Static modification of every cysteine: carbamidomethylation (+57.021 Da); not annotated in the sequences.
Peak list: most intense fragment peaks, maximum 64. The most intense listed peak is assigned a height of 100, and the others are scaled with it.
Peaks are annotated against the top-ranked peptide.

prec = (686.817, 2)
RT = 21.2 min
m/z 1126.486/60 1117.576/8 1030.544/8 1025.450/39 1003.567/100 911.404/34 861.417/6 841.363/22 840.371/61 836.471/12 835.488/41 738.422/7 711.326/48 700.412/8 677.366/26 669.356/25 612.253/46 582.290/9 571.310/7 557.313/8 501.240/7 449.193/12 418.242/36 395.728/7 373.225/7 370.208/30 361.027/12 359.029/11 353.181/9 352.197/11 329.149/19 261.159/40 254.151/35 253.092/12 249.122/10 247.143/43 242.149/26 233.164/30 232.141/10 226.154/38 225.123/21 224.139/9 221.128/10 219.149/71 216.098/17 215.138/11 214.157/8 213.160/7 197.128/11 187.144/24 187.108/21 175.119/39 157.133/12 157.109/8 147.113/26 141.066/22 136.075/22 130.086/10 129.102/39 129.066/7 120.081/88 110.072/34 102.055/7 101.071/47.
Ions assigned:
175.119 y1+
449.193 y3+
612.253 y4+
711.326 y5+
840.371 y6+
911.404 y7+
1025.450 y8+
1126.486 y9+
247.143 b2+
157.109 y1-H2O+
219.149 a2+
102.055 imm(E)
120.081 imm(F)
136.075 imm(Y)
Ranked matches:
1) VFTNAEVYNCR	0.99
Calculated mass: 1371.6241 Da
Matched intensity: 37%
Protein: Tyrosine-protein kinase BAZ1B (BAZ1B, Q9UIG0)
Precursor neutral mass: 1371.619 Da
Residues whose order the peaks leave open: V1-F2, N9-C10

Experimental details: The biological material was derived from Homo sapiens. Experimental condition: run type: fraction series; strain: Hep3B; material: cells; health: hepatocellular carcinoma; method: Q Exactive, data-dependent LC-MS/MS; fraction: fraction 5. Tandem mass spectra were obtained by HCD.